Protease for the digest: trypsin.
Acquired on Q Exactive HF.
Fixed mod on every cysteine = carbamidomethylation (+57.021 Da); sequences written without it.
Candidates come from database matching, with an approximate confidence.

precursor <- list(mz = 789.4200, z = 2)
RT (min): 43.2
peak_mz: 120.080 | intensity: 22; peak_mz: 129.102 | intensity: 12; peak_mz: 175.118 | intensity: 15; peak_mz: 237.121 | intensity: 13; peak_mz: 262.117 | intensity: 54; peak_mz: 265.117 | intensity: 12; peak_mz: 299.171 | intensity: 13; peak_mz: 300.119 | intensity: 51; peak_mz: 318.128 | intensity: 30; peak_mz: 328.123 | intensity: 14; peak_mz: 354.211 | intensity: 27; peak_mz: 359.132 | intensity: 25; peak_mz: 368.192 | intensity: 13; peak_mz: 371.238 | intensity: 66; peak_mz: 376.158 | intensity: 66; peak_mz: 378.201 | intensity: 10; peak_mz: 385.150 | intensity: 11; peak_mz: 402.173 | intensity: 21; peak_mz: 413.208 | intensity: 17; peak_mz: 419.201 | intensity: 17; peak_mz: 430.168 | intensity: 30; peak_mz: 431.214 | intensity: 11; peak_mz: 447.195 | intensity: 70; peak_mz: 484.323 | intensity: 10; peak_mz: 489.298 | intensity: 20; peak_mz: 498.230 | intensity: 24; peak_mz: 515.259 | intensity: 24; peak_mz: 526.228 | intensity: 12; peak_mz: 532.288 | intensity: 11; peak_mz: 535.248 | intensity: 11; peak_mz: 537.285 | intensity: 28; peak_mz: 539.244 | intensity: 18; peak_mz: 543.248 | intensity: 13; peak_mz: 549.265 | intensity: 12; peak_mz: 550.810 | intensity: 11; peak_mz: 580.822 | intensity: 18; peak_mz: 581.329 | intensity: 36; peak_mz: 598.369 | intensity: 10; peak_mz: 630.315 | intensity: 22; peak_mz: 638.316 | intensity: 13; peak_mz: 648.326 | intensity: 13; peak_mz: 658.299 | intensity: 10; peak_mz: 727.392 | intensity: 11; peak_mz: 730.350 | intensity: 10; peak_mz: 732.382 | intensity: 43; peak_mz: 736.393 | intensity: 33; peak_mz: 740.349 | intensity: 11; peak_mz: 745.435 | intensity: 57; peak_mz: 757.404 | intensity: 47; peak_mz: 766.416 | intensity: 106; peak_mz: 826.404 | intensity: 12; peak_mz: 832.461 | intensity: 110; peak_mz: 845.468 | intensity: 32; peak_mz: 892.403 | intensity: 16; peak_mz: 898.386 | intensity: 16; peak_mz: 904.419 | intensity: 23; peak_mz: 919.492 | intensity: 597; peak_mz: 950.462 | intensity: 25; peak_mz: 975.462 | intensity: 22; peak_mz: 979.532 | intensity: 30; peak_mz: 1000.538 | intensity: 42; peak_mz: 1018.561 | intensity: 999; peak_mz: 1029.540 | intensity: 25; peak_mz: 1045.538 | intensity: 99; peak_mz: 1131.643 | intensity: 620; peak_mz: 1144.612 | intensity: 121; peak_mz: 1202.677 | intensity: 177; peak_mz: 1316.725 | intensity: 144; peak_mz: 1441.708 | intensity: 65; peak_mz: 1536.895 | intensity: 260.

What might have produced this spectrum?
FNNAIVSSFNIPVR, near certain

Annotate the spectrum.
175.118 (y1) | 371.238 (y3) | 484.323 (y4) | 598.369 (y5) | 745.435 (y6) | 832.461 (y7) | 919.492 (y8) | 1018.561 (y9) | 1131.643 (y10) | 1202.677 (y11) | 1316.725 (y12) | 262.117 (b2) | 376.158 (b3) | 447.195 (b4) | 354.211 (y3-NH3) | 359.132 (b3-NH3) | 430.168 (b4-NH3) | 543.248 (b5-NH3) | 419.201 (a4) | 299.171 (internal-NAI) | 120.080 (F immonium)